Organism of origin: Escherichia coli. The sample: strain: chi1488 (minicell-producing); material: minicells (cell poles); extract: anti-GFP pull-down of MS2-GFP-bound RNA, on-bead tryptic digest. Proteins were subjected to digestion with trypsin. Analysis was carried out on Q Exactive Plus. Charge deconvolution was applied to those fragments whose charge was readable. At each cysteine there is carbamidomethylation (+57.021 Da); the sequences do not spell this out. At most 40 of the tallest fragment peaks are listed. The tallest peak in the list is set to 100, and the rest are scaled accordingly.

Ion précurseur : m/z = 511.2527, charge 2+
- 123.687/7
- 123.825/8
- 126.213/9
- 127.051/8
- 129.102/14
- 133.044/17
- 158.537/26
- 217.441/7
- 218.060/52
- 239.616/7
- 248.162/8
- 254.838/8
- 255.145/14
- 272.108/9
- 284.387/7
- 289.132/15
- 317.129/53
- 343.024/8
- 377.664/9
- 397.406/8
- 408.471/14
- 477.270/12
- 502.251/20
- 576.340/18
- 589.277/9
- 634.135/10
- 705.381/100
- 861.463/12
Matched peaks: 248.162 -> y2 +TK; 477.270 -> y4 +TQ; 576.340 -> y5 +V; 705.381 -> y6 +E; 861.463 -> y8 +GV; 218.060 -> b2 +CG; 317.129 -> b3 +V; 129.102 -> y1-H2O; 133.044 -> a1; 289.132 -> a3; 502.251 -> parent-H2O^2
Putative peptide: CGVEVTQTK
P(correct): 99%
Lower-ranked matches: none
Elemental formula: C41H72N12O16S; Calculated monoisotopic mass: 1020.4910 Da; Matched intensity: 65%; Bonds covered: 6 of 8; Observed mass: 1020.491 Da